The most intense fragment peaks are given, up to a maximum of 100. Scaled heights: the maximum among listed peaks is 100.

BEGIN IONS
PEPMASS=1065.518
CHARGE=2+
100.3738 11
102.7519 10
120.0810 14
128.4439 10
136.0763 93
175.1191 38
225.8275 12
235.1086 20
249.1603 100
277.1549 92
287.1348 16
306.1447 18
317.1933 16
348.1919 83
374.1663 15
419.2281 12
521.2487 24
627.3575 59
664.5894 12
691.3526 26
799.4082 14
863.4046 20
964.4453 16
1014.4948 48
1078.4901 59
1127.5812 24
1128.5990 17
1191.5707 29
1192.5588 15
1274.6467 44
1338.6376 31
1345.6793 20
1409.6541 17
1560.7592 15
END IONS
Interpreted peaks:
F immonium	120.0810
Y immonium	136.0763
y1	175.1191
int(YA)	235.1086
a2	249.1603
b2	277.1549
int(TNA)	287.1348
int(YAA)	306.1447
y3	317.1933
b3	348.1919
int(ASTN)	374.1663
b4	419.2281
y5	521.2487
y7-64	627.3575
y7	691.3526
y9-64	799.4082
y9	863.4046
y10	964.4453
y11-64	1014.4948
y11	1078.4901
y12-64	1127.5812
y12	1191.5707
y13-64	1274.6467
y13	1338.6376
y14-64	1345.6793
Candidates:
#1 IYAASTNAFINTGDGLGM(+15.99)AAR	99%
Modifications: oxidation on M18
Calculated monoisotopic mass: 2129.0212 Da
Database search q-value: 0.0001
Stretches of unproven order: I1-Y2, S5-A8, G13-D14, G15-L16, G17-M18

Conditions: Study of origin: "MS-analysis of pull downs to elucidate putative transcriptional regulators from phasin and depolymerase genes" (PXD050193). Species: Cupriavidus necator H16. Sample conditions: strain: Re2058/pCB113 (derived from H16); material: promoter pull-down eluate from crude protein extract; medium: mineral salts medium with canola oil and urea; treatment: promoter DNA pull-down. The digesting enzyme was trypsin. Spectra from Q Exactive HF. Where isotope peaks gave a fragment's charge, it was converted to its singly charged m/z.